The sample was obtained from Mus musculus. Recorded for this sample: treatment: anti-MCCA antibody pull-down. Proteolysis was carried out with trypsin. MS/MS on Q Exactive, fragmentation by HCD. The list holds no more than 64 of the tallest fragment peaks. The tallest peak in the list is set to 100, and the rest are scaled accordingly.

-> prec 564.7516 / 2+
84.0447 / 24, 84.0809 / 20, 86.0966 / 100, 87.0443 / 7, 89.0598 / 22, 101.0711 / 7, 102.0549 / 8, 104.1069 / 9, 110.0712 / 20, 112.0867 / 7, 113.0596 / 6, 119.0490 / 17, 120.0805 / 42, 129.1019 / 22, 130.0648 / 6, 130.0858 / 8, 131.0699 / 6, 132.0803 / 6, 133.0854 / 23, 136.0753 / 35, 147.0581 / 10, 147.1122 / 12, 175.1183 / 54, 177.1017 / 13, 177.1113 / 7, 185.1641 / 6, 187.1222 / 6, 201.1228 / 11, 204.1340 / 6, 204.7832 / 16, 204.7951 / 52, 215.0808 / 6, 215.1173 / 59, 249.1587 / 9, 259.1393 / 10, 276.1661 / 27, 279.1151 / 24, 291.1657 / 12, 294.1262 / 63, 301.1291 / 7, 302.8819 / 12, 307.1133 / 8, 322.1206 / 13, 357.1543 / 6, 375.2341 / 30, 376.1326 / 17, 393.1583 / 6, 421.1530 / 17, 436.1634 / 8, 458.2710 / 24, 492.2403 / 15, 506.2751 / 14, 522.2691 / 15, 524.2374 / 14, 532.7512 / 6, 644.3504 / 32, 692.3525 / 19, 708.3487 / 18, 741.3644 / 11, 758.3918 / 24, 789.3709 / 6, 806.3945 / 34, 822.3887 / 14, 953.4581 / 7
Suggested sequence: [Formyl]-MFNWM[Oxidation]VTR (0.45); else [Formyl]-M[Oxidation]FNWMVTR (0.40)
Localization is not certain.
Observed mass: 1127.489 Da
Fragment ions (first sequence):
84.0447 / 24 (unassigned), 84.0809 / 20 (unassigned), 86.0966 / 100 (unassigned), 87.0443 / 7 (unassigned), 89.0598 / 22 (unassigned), 101.0711 / 7 (unassigned), 102.0549 / 8 (unassigned), 104.1069 / 9 (unassigned), 110.0712 / 20 (unassigned), 112.0867 / 7 (immonium R-NH3), 113.0596 / 6 (unassigned), 119.0490 / 17 (unassigned), 120.0805 / 42 (immonium F), 129.1019 / 22 (unassigned), 130.0648 / 6 (unassigned), 130.0858 / 8 (unassigned), 131.0699 / 6 (unassigned), 132.0803 / 6 (unassigned), 133.0854 / 23 (unassigned), 136.0753 / 35 (unassigned), 147.0581 / 10 (unassigned), 147.1122 / 12 (unassigned), 175.1183 / 54 (y1), 177.1017 / 13 (unassigned), 177.1113 / 7 (unassigned), 185.1641 / 6 (unassigned), 187.1222 / 6 (unassigned), 201.1228 / 11 (unassigned), 204.1340 / 6 (unassigned), 204.7832 / 16 (unassigned), 204.7951 / 52 (unassigned), 215.0808 / 6 (unassigned), 215.1173 / 59 (unassigned), 249.1587 / 9 (unassigned), 259.1393 / 10 (y2-NH3), 276.1661 / 27 (y2), 279.1151 / 24 (a2), 291.1657 / 12 (unassigned), 294.1262 / 63 (unassigned), 301.1291 / 7 (unassigned), 302.8819 / 12 (unassigned), 307.1133 / 8 (b2), 322.1206 / 13 (unassigned), 357.1543 / 6 (unassigned), 375.2341 / 30 (y3), 376.1326 / 17 (unassigned), 393.1583 / 6 (a3), 421.1530 / 17 (b3), 436.1634 / 8 (unassigned), 458.2710 / 24 (y4-CH4SO), 492.2403 / 15 (unassigned), 506.2751 / 14 (unassigned), 522.2691 / 15 (y4), 524.2374 / 14 (unassigned), 532.7512 / 6 (p-CH4SO 2+), 644.3504 / 32 (y5-CH4SO), 692.3525 / 19 (unassigned), 708.3487 / 18 (y5), 741.3644 / 11 (unassigned), 758.3918 / 24 (y6-CH4SO), 789.3709 / 6 (unassigned), 806.3945 / 34 (unassigned), 822.3887 / 14 (y6), 953.4581 / 7 (unassigned)